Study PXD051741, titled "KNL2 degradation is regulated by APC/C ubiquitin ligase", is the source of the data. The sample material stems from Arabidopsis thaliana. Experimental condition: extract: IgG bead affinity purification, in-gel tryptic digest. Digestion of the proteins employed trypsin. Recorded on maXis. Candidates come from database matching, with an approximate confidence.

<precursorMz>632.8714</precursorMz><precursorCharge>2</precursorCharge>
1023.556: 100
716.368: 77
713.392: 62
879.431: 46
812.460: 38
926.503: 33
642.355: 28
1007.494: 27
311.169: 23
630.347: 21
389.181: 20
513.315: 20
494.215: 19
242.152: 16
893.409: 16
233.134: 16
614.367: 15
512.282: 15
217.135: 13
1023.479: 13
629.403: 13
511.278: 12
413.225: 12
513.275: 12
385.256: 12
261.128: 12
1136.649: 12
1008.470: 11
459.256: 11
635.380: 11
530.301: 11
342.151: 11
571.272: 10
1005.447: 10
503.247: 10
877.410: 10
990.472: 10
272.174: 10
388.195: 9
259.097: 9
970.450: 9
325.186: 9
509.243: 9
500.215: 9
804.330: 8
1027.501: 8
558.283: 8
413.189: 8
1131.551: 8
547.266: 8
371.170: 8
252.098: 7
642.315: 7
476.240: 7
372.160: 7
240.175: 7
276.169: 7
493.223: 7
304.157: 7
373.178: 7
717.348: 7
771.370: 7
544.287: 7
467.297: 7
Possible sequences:
- KLPNVAEQLPR, 99%
PTMs: none
Cleavages seen: 9 of 10
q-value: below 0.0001
Order taken from the database: P10-R11
Marked peaks: 272.174 is y2, 311.169 is PNV internal, 325.186 is LPN internal, 385.256 is y3, 512.282 is y9^2+, 513.315 is y4, 642.355 is y5, 713.392 is y6, 812.460 is y7, 926.503 is y8, 1023.556 is y9, 1136.649 is y10